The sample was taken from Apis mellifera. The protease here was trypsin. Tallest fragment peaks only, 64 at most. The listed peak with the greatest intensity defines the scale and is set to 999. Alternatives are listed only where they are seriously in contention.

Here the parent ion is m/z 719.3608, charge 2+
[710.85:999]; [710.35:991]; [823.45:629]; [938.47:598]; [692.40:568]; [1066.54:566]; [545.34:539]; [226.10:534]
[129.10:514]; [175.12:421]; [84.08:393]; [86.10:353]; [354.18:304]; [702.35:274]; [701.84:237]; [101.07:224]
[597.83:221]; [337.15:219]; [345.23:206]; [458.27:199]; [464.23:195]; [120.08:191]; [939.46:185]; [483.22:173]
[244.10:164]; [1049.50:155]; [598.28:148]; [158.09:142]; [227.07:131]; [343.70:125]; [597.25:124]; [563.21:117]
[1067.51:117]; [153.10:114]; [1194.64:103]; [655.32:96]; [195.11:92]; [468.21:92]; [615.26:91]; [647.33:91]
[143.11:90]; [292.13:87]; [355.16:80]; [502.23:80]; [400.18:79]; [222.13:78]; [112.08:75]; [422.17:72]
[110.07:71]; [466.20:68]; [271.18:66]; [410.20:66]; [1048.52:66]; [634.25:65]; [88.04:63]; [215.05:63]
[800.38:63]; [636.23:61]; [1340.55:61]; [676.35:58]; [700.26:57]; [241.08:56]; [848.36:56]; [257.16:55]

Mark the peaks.
175.12 y1 +R | 345.23 y3 +GI | 545.34 y5 +SL | 692.40 y6 +F | 823.45 y7 +M | 938.47 y8 +D | 1066.54 y9 +Q | 1194.64 y10 +K | 597.83 y10++ | 655.32 y11++ +D | 615.26 b5 | 158.09 y1-NH3 | 271.18 y2-NH3 | 1048.52 y9-H2O | 1049.50 y9-NH3 | 227.07 b2-NH3 | 354.18 b3-H2O | 355.16 b3-NH3 | 483.22 b4-NH3 | 597.25 b5-H2O | 101.07 a1 | 710.35 precursor-H2O++ | 710.85 precursor-NH3++ | 257.16 internal KQ | 84.08 imm K-NH3 | 86.10 imm L/I | 88.04 imm D | 112.08 imm R-NH3 | 120.08 imm F

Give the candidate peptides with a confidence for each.
1. QDKQDMFSLGIR (confidence 99%)